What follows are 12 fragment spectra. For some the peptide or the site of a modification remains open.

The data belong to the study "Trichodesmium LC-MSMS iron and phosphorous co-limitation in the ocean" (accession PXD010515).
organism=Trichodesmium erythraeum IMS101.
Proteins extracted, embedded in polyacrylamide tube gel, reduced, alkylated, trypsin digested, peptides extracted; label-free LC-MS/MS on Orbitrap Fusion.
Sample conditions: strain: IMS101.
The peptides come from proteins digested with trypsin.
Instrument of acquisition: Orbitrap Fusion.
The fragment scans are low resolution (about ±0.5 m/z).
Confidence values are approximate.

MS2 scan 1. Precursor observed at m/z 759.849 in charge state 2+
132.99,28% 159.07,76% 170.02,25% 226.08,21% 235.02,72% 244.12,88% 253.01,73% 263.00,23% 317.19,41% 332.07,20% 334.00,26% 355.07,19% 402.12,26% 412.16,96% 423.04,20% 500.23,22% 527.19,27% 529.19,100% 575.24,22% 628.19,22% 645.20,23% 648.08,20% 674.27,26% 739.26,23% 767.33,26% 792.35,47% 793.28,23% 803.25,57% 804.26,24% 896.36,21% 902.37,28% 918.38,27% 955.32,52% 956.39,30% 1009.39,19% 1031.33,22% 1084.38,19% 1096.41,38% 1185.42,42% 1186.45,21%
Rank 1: DFC[+57.0215]SLETHPDIGK
Confidence: very high, 99%
Runners-up: -
Fragment annotation: 235.02: a2, 263.00: b2, 317.19: y3, 334.00: y6^2, 423.04: b3, 529.19: y5, 767.33: y7, 896.36: y8, 1009.39: y9, 1096.41: y10

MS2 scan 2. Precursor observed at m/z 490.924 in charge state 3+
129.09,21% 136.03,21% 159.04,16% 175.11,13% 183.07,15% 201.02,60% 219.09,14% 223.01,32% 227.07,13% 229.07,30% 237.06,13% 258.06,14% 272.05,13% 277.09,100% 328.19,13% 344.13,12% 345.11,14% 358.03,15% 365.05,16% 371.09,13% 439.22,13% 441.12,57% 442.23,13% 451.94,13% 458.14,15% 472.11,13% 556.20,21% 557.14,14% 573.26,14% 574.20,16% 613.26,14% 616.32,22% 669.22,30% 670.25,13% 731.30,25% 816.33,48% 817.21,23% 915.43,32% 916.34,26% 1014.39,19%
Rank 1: VEDIVVFIDHER
Confidence: very high, 99%
Runners-up: -
Fragment annotation: 175.11: y1, 201.02: a2, 229.07: b2, 328.19: b6^2, 344.13: b3, 439.22: b4-H2O, 441.12: y3, 442.23: y3+i, 556.20: y4 or b5, 669.22: y5, 670.25: y5+i, 816.33: y6, 817.21: y6+i, 915.43: y7 or b8, 1014.39: y8

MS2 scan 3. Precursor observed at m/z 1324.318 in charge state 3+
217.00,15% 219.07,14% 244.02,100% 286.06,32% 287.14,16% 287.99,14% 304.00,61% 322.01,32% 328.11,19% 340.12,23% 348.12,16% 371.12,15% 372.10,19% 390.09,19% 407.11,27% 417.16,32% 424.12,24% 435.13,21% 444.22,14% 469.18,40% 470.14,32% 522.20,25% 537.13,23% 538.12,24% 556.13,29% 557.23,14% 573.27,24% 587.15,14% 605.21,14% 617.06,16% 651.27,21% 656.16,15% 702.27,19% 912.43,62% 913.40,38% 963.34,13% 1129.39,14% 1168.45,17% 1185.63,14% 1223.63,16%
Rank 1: FSSLFATGDSQQQLQEELRDYLM[+15.9949]QNIPLEESIPK
Confidence: low, 60%
Runners-up: -
Fragment annotation: 217.00: b2-H2O, 244.02: y2, 304.00: b3-H2O, 322.01: b3, 340.12: y3-NH3, 407.11: a4, 417.16: b4-H2O, 435.13: b4, 444.22: y4, 556.13: y5-NH3, 557.23: y5-NH3+i, 573.27: y5, 702.27: y6, 912.43: y8, 913.40: y8+i

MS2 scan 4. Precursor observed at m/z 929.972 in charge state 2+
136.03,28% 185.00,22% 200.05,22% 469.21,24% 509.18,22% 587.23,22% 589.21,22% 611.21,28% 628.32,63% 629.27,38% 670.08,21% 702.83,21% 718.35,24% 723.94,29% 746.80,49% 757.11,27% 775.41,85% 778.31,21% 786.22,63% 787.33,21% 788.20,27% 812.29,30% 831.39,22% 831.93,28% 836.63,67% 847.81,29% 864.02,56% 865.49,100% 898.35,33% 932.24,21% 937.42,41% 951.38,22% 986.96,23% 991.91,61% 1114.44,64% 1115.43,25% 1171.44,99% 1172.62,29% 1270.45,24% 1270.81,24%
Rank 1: LVM[+15.9949]NDVGPEIFPENLR
Confidence: high, 90%
Runners-up: -
Fragment annotation: 185.00: a2, 509.18: y8^2, 589.21: b5, 611.21: y5-NH3, 628.32: y5, 670.08: b6-H2O, 775.41: y6, 1114.44: y9, 1115.43: y9+i, 1171.44: y10, 1172.62: y10+i, 1270.45: y11

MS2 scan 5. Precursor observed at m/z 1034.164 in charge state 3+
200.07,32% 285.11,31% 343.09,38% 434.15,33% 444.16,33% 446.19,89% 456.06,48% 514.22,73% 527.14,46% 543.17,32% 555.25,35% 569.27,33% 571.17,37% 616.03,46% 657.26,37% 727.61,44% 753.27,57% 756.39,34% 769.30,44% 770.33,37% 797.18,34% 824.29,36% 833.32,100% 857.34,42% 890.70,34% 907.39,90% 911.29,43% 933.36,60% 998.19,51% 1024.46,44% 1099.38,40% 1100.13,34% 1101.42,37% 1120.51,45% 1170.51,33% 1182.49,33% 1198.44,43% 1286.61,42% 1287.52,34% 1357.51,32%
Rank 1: RNEDGLAELTNLDIETFFDPNSYPTTK
Confidence: low, 60%
Runners-up: -
Fragment annotation: 343.09: b6^2, 446.19: y4, 756.39: b7, 907.39: y8, 1099.38: b10

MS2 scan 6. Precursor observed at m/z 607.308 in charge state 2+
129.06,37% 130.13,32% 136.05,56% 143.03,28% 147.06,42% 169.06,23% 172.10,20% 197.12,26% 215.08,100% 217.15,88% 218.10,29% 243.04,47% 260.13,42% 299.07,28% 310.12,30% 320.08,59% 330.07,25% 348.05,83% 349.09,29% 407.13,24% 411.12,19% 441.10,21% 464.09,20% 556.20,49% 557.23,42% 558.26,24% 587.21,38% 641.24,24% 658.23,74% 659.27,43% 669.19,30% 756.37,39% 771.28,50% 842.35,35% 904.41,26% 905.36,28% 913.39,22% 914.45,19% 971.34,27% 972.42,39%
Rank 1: LEEAIANYYK
Confidence: very high, 99%
Runners-up: -
Fragment annotation: 129.06: y1-H2O, 136.05: imm. Y, 147.06: y1, 215.08: a2, 243.04: b2, 310.12: y2, 330.07: y5^2, 556.20: b5, 587.21: y4, 641.24: y5-NH3, 658.23: y5, 771.28: y6, 842.35: y7, 904.41: b8, 971.34: y8

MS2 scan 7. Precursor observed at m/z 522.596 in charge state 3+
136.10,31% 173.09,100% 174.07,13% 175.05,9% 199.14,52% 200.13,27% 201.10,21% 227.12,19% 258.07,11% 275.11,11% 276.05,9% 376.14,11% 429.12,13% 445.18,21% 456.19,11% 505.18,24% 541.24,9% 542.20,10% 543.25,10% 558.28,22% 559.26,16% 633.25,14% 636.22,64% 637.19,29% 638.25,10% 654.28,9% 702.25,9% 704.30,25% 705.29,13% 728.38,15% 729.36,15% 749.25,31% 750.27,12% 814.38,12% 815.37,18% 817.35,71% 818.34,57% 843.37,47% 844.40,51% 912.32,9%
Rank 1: QILGNQYIMESNR
Confidence: very high, 99%
Runners-up: -
Fragment annotation: 136.10: imm. Y, 376.14: y3, 505.18: y4, 636.22: y5, 637.19: y5+i, 654.28: b6, 749.25: y6, 750.27: y6+i, 817.35: b7, 912.32: y7

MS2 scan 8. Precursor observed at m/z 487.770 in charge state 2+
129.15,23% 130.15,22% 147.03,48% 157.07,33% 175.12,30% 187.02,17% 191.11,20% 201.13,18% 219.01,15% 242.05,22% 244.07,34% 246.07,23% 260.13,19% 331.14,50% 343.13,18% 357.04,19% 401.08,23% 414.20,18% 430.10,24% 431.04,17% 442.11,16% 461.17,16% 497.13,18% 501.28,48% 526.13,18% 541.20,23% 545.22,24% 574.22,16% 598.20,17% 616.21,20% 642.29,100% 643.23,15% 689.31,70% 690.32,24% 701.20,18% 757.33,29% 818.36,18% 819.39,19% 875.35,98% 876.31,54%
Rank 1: VGEGMGLAIK
Confidence: very high, 99%
Runners-up: -
Fragment annotation: 129.15: a2 or y1-H2O, 147.03: y1, 157.07: b2, 260.13: y2, 331.14: y3, 343.13: b4, 501.28: y5, 616.21: a7, 689.31: y7, 690.32: y7+i, 818.36: y8, 875.35: y9, 876.31: y9+i

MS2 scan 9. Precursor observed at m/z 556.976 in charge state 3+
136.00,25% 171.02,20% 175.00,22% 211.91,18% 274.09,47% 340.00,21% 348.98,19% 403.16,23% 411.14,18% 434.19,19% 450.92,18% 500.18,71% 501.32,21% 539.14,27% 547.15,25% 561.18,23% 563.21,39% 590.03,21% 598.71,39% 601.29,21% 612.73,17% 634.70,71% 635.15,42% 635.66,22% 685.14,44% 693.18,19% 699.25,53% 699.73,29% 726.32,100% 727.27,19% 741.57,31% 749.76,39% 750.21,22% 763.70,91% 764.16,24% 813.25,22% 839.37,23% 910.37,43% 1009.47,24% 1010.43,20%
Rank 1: VVSGM[+15.9949]GIVAIYQFLR
Confidence: very high, 99%
Runners-up: -
Fragment annotation: 136.00: imm. Y, 171.02: a2, 175.00: y1, 274.09: b6^2, 547.15: b6, 563.21: y4, 726.32: y5, 727.27: y5+i, 839.37: y6, 910.37: y7, 1009.47: y8

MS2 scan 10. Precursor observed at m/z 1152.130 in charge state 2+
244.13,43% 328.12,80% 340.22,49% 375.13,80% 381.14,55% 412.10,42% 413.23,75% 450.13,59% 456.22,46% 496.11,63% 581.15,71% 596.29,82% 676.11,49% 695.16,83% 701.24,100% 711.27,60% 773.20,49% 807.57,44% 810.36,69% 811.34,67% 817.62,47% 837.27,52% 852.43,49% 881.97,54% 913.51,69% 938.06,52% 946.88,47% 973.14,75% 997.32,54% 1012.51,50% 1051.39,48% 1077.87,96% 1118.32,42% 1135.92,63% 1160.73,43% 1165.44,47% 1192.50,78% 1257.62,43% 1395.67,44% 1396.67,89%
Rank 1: LGLEPAPDDPNTAVIVVNIVEK
Confidence: high, 90%
Runners-up: -
Fragment annotation: 375.13: y3, 413.23: b4, 581.15: b6, 701.24: y6, 913.51: y8, 1012.51: y9, 1395.67: y13

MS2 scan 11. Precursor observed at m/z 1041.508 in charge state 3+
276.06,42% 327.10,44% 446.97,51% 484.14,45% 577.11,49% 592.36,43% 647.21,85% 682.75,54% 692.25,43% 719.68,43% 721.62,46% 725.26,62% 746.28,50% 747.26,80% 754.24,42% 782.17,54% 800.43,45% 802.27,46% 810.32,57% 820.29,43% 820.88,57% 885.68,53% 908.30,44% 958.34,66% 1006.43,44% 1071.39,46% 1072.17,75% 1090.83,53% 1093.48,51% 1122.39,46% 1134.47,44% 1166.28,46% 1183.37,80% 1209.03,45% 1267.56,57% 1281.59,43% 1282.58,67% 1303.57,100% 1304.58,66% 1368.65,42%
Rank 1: VVFNHQNC[+57.0215]PSPTQFYPLSFLVYSYSK
Confidence: high, 90%
Runners-up: -
Fragment annotation: 484.14: y4, 592.36: b10^2, 647.21: y5, 725.26: b6, 746.28: y6, 1006.43: y8, 1093.48: y9, 1183.37: b10, 1303.57: y11, 1304.58: y11+i

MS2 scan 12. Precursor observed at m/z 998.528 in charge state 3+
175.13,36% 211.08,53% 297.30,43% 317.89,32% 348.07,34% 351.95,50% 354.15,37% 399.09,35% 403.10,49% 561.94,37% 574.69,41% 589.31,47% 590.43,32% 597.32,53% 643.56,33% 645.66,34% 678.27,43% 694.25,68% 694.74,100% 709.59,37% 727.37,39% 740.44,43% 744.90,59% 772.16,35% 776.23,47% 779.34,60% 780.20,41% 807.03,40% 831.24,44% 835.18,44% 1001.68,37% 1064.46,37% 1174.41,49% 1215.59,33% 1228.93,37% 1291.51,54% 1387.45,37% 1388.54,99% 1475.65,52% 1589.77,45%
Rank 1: INSILNTFFGLLADSPPEVADTFIKDR
Confidence: high, 90%
Runners-up: -
Fragment annotation: 175.13: y1, 597.32: y10^2, 678.27: y5, 779.34: y6, 831.24: y15^2, 1064.46: y9, 1387.45: y12, 1589.77: y14